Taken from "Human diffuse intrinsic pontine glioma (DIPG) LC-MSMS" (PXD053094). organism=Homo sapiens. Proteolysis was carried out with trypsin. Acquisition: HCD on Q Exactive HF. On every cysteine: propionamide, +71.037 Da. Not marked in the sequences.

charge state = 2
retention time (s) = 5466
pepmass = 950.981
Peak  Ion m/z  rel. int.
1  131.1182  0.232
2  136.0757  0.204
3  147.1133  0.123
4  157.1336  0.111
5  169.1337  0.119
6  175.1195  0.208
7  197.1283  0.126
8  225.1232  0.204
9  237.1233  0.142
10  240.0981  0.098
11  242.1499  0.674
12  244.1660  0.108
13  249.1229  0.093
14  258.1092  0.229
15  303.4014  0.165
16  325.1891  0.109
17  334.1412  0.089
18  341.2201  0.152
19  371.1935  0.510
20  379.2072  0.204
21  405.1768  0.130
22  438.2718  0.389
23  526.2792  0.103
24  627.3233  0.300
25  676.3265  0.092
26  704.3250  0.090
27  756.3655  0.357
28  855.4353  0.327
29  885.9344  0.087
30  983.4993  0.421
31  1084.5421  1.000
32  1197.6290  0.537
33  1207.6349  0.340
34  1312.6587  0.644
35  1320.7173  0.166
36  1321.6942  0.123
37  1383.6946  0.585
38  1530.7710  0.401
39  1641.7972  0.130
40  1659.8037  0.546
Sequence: IQEFADLTQVETFGFR (99%)
Chemical formula: C87H129N21O27
Monoisotopic mass: 1899.9367 Da
Intensity explained: 75%
From protein: Mismatch repair endonuclease PMS2 (PMS2, P54278)
Position in protein: 92-107
Peak identities:
y9	1084.5421
b2	242.1499
y11	1312.6587
y12	1383.6946
y14	1659.8037
y10	1197.6290
b3	371.1935
y8	983.4993
y13	1530.7710
y6	756.3655
y7	855.4353
y5	627.3233
int(QE)	258.1092
y1	175.1195
b2-NH3	225.1232
y3	379.2072
y14-H2O	1641.7972
int(QEF)	405.1768
y4	526.2792
int(QE-H2O)	240.0981
int(TF)	249.1229
a6	676.3265
b6	704.3250
int(FAD)	334.1412